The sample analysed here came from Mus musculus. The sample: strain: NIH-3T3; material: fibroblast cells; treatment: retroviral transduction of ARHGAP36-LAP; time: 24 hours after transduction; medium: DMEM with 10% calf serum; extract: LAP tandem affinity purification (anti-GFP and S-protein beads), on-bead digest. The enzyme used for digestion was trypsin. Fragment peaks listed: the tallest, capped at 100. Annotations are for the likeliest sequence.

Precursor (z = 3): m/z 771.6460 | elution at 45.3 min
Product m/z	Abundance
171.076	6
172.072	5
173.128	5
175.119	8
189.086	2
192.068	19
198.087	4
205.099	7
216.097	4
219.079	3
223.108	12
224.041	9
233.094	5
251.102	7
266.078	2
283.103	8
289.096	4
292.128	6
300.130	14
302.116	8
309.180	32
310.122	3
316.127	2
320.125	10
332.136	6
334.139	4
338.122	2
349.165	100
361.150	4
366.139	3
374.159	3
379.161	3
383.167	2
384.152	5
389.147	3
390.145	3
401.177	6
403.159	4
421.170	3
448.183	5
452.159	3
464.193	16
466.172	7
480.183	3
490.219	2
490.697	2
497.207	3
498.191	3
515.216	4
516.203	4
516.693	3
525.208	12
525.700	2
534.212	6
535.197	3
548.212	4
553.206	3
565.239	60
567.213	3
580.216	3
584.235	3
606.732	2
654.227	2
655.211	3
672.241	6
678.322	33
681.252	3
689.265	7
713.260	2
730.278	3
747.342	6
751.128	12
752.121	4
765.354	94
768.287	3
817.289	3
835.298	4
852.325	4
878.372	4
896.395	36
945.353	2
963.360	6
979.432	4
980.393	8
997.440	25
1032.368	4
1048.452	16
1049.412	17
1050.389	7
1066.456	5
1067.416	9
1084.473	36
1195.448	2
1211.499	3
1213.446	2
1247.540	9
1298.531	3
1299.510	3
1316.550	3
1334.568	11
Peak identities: nothing assigned
Best hit: unidentified
Neutral mass: 2311.916 Da